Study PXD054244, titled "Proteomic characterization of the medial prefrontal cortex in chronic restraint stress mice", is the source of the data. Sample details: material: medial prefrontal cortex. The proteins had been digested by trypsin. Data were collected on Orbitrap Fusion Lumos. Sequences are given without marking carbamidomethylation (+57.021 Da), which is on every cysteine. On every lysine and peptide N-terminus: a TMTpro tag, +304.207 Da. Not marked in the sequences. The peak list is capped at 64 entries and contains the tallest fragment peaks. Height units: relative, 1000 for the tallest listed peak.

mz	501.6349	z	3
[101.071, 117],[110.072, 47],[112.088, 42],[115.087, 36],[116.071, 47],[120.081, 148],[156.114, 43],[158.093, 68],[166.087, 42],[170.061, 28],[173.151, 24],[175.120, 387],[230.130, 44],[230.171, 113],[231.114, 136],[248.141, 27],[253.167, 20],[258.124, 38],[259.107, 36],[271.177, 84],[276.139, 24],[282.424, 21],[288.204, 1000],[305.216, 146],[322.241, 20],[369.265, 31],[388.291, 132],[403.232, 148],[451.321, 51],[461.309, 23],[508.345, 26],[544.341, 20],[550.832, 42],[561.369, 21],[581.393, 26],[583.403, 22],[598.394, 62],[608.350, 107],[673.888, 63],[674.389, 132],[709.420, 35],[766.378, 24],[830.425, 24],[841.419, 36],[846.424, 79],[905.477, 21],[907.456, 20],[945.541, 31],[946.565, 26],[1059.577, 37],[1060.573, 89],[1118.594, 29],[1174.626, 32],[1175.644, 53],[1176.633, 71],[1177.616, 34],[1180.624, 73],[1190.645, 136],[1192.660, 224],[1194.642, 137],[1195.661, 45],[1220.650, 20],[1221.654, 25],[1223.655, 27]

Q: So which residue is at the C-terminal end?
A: Arginine (R)

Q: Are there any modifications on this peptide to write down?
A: No modification to report.

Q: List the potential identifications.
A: KFTDDLR
Probability: 0.90
Other possibilities: -

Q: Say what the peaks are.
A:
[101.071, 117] ?,[110.072, 47] ?,[112.088, 42] immonium R-NH3,[115.087, 36] ?,[116.071, 47] ?,[120.081, 148] immonium F,[156.114, 43] ?,[158.093, 68] y1-NH3,[166.087, 42] ?,[170.061, 28] ?,[173.151, 24] ?,[175.120, 387] y1,[230.130, 44] ?,[230.171, 113] ?,[231.114, 136] ?,[248.141, 27] ?,[253.167, 20] ?,[258.124, 38] ?,[259.107, 36] ?,[271.177, 84] y2-NH3,[276.139, 24] ?,[282.424, 21] ?,[288.204, 1000] y2,[305.216, 146] intact tag,[322.241, 20] ?,[369.265, 31] b1 2+,[388.291, 132] ?,[403.232, 148] y3,[451.321, 51] ?,[461.309, 23] ?,[508.345, 26] ?,[544.341, 20] ?,[550.832, 42] b4 2+,[561.369, 21] ?,[581.393, 26] ?,[583.403, 22] ?,[598.394, 62] ?,[608.350, 107] b5 2+,[673.888, 63] ?,[674.389, 132] ?,[709.420, 35] ?,[766.378, 24] y6,[830.425, 24] ?,[841.419, 36] ?,[846.424, 79] ?,[905.477, 21] ?,[907.456, 20] ?,[945.541, 31] ?,[946.565, 26] ?,[1059.577, 37] ?,[1060.573, 89] ?,[1118.594, 29] ?,[1174.626, 32] ?,[1175.644, 53] ?,[1176.633, 71] ?,[1177.616, 34] ?,[1180.624, 73] ?,[1190.645, 136] ?,[1192.660, 224] ?,[1194.642, 137] ?,[1195.661, 45] ?,[1220.650, 20] ?,[1221.654, 25] ?,[1223.655, 27] ?

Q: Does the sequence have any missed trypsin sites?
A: 1, namely after K1.